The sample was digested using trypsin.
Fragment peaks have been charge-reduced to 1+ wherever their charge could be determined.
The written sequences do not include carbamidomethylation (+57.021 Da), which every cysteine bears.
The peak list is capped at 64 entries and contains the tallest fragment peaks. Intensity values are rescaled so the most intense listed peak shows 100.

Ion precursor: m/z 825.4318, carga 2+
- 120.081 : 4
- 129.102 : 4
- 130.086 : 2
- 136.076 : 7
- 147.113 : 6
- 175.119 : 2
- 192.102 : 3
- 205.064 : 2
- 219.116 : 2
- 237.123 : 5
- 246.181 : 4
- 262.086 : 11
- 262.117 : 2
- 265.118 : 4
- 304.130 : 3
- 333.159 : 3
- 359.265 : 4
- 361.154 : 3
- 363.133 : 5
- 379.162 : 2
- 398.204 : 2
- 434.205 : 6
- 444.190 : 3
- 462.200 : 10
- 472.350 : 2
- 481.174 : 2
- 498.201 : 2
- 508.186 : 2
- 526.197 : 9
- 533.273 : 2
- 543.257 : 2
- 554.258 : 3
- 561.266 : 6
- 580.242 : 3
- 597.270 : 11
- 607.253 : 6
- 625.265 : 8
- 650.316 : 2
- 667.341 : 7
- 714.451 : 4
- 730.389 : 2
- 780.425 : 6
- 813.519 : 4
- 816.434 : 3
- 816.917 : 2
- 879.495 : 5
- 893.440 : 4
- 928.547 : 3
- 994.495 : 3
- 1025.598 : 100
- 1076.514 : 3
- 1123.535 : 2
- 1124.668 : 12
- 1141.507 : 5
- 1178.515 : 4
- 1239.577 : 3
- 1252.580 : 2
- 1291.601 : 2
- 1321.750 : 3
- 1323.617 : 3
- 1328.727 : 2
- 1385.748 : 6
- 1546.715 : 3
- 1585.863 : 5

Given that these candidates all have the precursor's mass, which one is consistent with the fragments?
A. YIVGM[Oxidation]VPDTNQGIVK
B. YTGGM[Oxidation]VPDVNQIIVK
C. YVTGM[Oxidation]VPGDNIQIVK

Choice B (YTGGM[Oxidation]VPDVNQIIVK). Matched b and y fragment ions: 4 for A, 17 for B and 5 for C.

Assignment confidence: 0.99
Annotation: 129.102 [y1-H2O], 130.086 [y1-NH3], 136.076 [immonium Y], 147.113 [y1], 205.064 [int. GM[Oxidation]], 237.123 [a2], 246.181 [y2], 262.086 [int. GGM[Oxidation]], 265.118 [b2], 304.130 [b3-H2O], 359.265 [y3], 361.154 [b4-H2O], 363.133 [int. TGGM[Oxidation]], 379.162 [b4], 462.200 [b5-CH4SO], 472.350 [y4], 498.201 [a5], 508.186 [b5-H2O], 526.197 [b5], 554.258 [int. PDVNQ], 561.266 [b6-CH4SO], 597.270 [a6], 607.253 [b6-H2O], 625.265 [b6], 667.341 [int. PDVNQI], 714.451 [y6], 813.519 [y7], 816.434 [precursor-H2O 2+], 816.917 [precursor-NH3 2+], 928.547 [y8], 1025.598 [y9], 1124.668 [y10], 1178.515 [b11], 1291.601 [b12], 1321.750 [y13-CH4SO], 1328.727 [y12], 1385.748 [y13]